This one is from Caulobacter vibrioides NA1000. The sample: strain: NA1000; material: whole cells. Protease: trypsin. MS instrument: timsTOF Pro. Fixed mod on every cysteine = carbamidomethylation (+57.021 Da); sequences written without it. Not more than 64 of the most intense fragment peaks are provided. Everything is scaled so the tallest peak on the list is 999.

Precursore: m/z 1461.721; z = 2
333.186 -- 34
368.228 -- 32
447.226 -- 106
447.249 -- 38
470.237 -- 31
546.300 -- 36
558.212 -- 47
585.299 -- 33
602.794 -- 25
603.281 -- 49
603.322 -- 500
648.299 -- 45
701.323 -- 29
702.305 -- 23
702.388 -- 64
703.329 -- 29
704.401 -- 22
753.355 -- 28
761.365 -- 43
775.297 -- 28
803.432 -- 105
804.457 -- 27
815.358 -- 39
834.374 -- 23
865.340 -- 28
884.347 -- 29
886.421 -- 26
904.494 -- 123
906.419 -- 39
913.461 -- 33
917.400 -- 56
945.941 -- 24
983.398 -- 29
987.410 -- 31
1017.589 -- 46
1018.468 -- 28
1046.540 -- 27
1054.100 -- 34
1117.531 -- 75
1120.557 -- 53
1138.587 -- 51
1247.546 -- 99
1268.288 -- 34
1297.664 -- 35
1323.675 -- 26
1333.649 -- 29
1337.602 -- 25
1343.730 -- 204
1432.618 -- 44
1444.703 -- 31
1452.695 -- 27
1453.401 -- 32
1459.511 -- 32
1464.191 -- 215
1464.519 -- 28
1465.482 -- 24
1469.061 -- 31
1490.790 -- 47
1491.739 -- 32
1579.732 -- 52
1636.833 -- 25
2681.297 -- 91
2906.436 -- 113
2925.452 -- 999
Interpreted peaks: 333.186 [y3], 447.226 [y4], 546.300 [y5], 603.322 [y6], 702.388 [y7], 803.432 [y8], 904.494 [y9], 1017.589 [y10], 1343.730 [y13], 1490.790 [y14], 648.299 [b6], 1018.468 [b10], 1117.531 [b11], 1579.732 [b14], 585.299 [y6-H2O], 701.323 [b7-H2O], 702.305 [b7-NH3], 815.358 [b8-H2O], 886.421 [b9-H2O], 1452.695 [prec-H2O 2+]
Proposed sequence: EISGFNANANVEWFPTQLTTVGVNASR
How sure: very strong
Next best: none
Elemental formula: C129H196N36O42; Calculated monoisotopic mass: 2921.4308 Da; Explained intensity: 37%; Bonds covered: 13 of 26; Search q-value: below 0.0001; Observed mass: 2921.427 Da; Order not fixed by the main ion series: E1-N6, A7-N10, E12-W13, P15-Q17, A25-R27